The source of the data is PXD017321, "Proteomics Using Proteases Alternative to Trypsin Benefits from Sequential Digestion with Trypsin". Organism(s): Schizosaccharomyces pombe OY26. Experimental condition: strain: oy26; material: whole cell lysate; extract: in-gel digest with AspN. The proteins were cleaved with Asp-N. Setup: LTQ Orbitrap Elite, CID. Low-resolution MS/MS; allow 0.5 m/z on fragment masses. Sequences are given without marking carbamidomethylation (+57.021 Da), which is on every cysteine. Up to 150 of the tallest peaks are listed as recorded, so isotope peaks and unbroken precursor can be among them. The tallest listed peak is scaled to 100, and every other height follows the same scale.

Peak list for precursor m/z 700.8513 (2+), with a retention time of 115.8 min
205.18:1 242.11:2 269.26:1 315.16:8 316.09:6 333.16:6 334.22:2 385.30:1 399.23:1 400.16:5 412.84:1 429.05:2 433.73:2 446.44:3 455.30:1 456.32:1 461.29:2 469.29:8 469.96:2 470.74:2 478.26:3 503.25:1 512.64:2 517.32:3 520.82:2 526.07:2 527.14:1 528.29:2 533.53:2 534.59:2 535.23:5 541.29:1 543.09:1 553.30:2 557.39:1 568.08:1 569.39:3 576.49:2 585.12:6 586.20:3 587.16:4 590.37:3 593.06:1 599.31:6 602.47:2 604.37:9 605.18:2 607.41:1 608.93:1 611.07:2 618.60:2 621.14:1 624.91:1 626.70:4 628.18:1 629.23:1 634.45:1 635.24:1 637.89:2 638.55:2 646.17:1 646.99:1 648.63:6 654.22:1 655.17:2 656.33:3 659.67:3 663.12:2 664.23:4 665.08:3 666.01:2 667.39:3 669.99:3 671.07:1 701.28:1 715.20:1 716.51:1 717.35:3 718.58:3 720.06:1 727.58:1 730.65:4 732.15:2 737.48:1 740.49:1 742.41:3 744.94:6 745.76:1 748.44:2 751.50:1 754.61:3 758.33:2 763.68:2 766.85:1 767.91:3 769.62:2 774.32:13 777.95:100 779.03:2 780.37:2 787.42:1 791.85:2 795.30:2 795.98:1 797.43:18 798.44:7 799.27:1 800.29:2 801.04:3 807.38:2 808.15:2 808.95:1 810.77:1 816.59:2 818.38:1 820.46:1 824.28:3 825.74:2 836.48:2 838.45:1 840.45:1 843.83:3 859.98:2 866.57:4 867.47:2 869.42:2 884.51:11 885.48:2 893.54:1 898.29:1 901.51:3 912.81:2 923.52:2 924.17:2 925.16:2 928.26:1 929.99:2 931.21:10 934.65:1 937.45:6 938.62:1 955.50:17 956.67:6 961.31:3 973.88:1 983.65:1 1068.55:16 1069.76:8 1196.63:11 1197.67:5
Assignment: DHFANVLSALQW, high
Formula: C65H93N17O18
Mass error: -0.3 ppm
Cleavages seen: 7 of 11
Source protein: Uncharacterized protein C962.01 (SPCC962.01, O14065)
Taxon: Schizosaccharomyces pombe
Marked peaks: y2-H2O = 315.16, y2 = 333.16, b3 = 400.16, y4 = 517.32, y5 = 604.37, y5 isotope = 605.18, a6 = 656.33, b6-NH3 = 667.39, y6 = 717.35, b7-NH3 = 780.37, b7 = 797.43, b8 = 884.51, b8 isotope = 885.48, b9-H2O = 937.45, b9-H2O isotope = 938.62, b9 = 955.50, b9 isotope = 956.67, b10 = 1068.55, b11 = 1196.63, b11 isotope = 1197.67